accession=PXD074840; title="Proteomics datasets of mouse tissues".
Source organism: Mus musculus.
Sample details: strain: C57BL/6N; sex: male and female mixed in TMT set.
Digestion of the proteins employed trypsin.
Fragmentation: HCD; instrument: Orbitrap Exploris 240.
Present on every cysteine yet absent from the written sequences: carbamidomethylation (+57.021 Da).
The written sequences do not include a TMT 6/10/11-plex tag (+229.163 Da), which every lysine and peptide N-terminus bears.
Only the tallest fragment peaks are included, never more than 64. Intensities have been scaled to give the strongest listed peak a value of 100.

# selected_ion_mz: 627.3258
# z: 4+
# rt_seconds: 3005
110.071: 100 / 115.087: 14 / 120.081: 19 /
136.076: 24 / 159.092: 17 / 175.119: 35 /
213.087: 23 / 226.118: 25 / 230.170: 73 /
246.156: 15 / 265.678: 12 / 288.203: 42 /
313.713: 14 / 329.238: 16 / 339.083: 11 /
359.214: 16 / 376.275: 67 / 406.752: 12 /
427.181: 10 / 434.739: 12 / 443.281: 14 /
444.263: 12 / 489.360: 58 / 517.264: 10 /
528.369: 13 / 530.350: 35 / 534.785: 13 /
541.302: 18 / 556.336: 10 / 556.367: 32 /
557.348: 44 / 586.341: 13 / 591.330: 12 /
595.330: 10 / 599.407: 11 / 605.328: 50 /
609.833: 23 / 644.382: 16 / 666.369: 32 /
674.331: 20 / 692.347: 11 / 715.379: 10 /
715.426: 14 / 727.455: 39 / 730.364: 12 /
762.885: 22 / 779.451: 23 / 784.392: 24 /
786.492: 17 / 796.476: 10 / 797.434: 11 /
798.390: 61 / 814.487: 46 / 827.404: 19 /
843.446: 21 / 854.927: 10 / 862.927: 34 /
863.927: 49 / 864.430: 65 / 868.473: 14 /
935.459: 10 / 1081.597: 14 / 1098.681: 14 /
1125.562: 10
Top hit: VDISAPDM[+15.9949]DVHGPDWHLK
Confidence in the match: 99%
Close rivals: n/a
PTMs: oxidation on M8 | Elemental formula: C106[13C]8H174N26[15N]2O33S | Monoisotopic mass: 2505.2728 Da | Intensity explained: 32% | From protein: AHNAK nucleoprotein (Ahnak, E9Q616) | Species: Mus musculus | Measured neutral mass: 2505.274 Da
What each peak is: 110.071 imm(H); 230.170 intact tag; 376.275 y1; 489.360 y2; 557.348 b3; 609.833 y8^2+; 541.302 y7^2+; 159.092 imm(W); 329.238 b1; 644.382 b4; 313.713 y3^2+; 1081.597 y7; 444.263 b2; 406.752 y4^2+; 1125.562 b9-64